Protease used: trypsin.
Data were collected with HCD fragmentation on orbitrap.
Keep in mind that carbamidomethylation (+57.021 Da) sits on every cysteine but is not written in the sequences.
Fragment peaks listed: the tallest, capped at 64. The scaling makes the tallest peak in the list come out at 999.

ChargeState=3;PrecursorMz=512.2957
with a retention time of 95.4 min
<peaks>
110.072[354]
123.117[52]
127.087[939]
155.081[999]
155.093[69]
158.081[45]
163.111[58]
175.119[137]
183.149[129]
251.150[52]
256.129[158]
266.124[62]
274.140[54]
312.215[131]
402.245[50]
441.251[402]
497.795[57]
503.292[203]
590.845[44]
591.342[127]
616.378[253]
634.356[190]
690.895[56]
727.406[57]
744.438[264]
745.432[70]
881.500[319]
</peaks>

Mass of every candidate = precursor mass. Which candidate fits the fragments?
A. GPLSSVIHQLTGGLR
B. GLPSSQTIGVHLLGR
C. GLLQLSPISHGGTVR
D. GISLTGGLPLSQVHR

A - GPLSSVIHQLTGGLR. Per candidate, the matched b and y ions number 12 for A, 3 for B, 1 for C and 1 for D.

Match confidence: near certain
Identified fragments:
y1	175.119
y4	402.245
y5	503.292
y6	616.378
y7	744.438
y8	881.500
y8^2+	441.251
y9^2+	497.795
y11^2+	590.845
y12^2+	634.356
y13^2+	690.895
b2	155.081
y7-17	727.406
a2	127.087
internal IH	251.150
internal SSV-18	256.129
internal HQ	266.124
internal SSV	274.140
imm H	110.072